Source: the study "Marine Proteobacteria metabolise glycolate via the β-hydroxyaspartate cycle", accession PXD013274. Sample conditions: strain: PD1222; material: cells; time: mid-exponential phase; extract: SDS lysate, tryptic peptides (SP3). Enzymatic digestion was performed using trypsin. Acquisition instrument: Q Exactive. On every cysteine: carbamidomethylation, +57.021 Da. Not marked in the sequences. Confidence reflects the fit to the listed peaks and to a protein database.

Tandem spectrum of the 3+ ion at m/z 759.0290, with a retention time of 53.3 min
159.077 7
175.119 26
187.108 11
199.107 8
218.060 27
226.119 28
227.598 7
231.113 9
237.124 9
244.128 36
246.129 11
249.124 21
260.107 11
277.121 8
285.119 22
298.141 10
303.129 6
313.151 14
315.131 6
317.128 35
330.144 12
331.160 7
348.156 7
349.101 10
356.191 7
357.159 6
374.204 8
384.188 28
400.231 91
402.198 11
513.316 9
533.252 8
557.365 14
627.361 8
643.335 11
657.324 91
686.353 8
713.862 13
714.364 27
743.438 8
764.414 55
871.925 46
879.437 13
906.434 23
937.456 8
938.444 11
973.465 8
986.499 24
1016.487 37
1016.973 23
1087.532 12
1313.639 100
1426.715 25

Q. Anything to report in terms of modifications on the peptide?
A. Modifications to report: none.

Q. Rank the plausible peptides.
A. SGVSAMGCVLPEAHDHNIPGAR
Confidence: 99%

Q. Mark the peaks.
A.
175.12	y1 +R
400.23	y4 +PGA
513.32	y5 +I
627.36	y6 +N
764.41	y7 +H
879.44	y8 +D
1016.49	y9 +H
1087.53	y10 +A
1313.64	y12 +PE
657.32	y12(2+)
1426.72	y13 +L
713.86	y13(2+)
871.93	y16(2+) +GCV
937.46	y17(2+) +M
244.13	b3 +SGV
331.16	b4 +S
402.20	b5 +A
938.44	b18(2+)
374.20	y7-NH3(2+)
226.12	b3-H2O
313.15	b4-H2O
384.19	b5-H2O
159.08	int. SA
187.11	int. VS
218.06	int. GC
260.11	int. CV
298.14	int. PEA
317.13	int. GCV
349.10	int. MGC

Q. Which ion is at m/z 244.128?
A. The signal at m/z 244.128 is annotated b3: the first 3 residues (SGV), charge 1+.

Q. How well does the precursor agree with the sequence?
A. The theoretical m/z is 759.0284, which gives an error of +0.8 ppm.

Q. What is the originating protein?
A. Citrate synthase (Pden_1347, A1B1Q7), residues 104 to 125.

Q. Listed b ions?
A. b3, b4, b5 and b18.